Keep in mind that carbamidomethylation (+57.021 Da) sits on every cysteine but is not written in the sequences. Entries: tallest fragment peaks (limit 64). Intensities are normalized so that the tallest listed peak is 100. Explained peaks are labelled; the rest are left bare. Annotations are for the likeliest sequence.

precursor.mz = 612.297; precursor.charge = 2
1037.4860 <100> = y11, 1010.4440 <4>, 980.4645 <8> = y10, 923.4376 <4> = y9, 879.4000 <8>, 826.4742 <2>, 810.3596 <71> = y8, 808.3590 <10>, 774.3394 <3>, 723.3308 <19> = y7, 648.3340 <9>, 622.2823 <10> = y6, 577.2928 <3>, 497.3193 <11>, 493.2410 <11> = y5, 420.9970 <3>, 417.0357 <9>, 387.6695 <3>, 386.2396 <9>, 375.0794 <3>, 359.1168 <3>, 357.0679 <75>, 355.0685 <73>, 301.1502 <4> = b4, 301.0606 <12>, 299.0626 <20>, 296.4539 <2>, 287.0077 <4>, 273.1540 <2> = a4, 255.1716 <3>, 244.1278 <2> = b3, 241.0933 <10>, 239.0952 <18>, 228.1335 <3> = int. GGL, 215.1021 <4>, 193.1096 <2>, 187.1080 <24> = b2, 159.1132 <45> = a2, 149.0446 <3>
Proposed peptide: SVGGLSTESSGSR [firm, 99%]
Modifications: none
Molecular formula: C47H82N16O22
Share of listed intensity explained: 50%
Observed mass: 1222.579 Da
Order not fixed by the main ion series: S1-V2, S9-R13

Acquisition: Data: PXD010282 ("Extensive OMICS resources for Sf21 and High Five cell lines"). The study covers Spodoptera frugiperda and Trichoplusia ni. Conditions of this sample: strain: High Five; material: cells; extract: tryptic peptides, high pH reversed-phase prefractionated; method: MaxQuant Andromeda peak list, HCD FTMS. Proteins were digested with trypsin. Processing: isotope clusters collapsed and converted to charge 1; other peaks left as measured.